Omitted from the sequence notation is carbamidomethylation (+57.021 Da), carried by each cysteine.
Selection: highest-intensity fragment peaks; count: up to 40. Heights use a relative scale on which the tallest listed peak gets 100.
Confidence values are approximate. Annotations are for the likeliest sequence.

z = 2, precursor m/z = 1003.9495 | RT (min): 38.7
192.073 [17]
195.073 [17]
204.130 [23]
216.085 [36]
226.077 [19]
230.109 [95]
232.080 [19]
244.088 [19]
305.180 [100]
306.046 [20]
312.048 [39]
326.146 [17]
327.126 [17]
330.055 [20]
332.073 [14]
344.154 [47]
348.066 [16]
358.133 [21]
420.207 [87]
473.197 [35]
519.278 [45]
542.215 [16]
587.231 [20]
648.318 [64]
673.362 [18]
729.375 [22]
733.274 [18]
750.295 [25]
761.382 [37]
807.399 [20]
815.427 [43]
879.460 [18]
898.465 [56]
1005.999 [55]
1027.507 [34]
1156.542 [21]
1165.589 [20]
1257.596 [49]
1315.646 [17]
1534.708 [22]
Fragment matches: 204.130 y2 +GK, 305.180 y3 +T, 420.207 y4 +D, 519.278 y5 +V, 648.318 y6 +E, 898.465 y8 +HL, 1027.507 y9 +E, 1156.542 y10 +E, 1257.596 y11 +T, 1534.708 y13 +NY, 230.109 b2 +TQ, 344.154 b3 +N, 473.197 b4 +E, 587.231 b5 +N, 750.295 b6 +Y, 326.146 b3-H2O, 327.126 b3-NH3, 733.274 b6-NH3, 358.133 NEN internal
Likeliest peptide: TQNENYTEEHLEVDTGK
Certainty: 0.99
Modified residues: none; Precursor mass error: -1.0 ppm; Bonds covered: 13 of 16; Organism: Pseudomonas phage; Precursor neutral mass: 2005.884 Da

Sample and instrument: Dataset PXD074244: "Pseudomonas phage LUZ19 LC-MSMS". Species of origin: Pseudomonas phage LUZ19. Protein digestion was performed with trypsin. Run on impact II.